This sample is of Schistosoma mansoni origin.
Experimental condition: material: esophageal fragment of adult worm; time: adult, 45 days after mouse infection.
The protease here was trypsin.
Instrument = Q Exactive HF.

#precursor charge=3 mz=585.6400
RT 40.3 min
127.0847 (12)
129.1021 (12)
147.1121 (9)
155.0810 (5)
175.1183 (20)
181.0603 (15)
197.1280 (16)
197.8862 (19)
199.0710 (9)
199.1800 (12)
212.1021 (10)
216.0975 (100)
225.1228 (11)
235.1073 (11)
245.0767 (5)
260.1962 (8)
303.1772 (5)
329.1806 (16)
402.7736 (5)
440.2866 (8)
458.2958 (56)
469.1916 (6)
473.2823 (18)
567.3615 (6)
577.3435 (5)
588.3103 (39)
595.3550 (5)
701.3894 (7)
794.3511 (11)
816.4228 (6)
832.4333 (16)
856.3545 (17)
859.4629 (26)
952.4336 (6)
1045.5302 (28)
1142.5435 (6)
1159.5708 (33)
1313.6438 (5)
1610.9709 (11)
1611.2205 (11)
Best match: SQIIGPNGETYHPTLK
Chance of being right: 99%
Theoretical neutral mass: 1753.8999 Da
Error: -1.0 ppm
Explained intensity: 57%
Protein: Annexin (A0A3Q0KHN3)
Protein's organism: Schistosoma mansoni
Measured neutral mass: 1753.898 Da
Stretches of unproven order: S1-Q2, G5-P6, G8-E9, T10-Y11, P13-T14
Fragment ions:
127.0847 (12) <int(GP-28)>
129.1021 (12) <y1-18>
147.1121 (9) <y1>
155.0810 (5) <int(GP)>
175.1183 (20) <unassigned>
181.0603 (15) <unassigned>
197.1280 (16) <unassigned>
197.8862 (19) <unassigned>
199.0710 (9) <b2-17>
199.1800 (12) <unassigned>
212.1021 (10) <int(PN)>
216.0975 (100) <b2>
225.1228 (11) <unassigned>
235.1073 (11) <unassigned>
245.0767 (5) <unassigned>
260.1962 (8) <y2>
303.1772 (5) <unassigned>
329.1806 (16) <b3>
402.7736 (5) <unassigned>
440.2866 (8) <y4-18>
458.2958 (56) <y4>
469.1916 (6) <unassigned>
473.2823 (18) <unassigned>
567.3615 (6) <unassigned>
577.3435 (5) <y5-18>
588.3103 (39) <unassigned>
595.3550 (5) <y5>
701.3894 (7) <unassigned>
794.3511 (11) <unassigned>
816.4228 (6) <unassigned>
832.4333 (16) <unassigned>
856.3545 (17) <unassigned>
859.4629 (26) <y7>
952.4336 (6) <unassigned>
1045.5302 (28) <y9>
1142.5435 (6) <b11-18>
1159.5708 (33) <y10>
1313.6438 (5) <y12>
1610.9709 (11) <unassigned>
1611.2205 (11) <unassigned>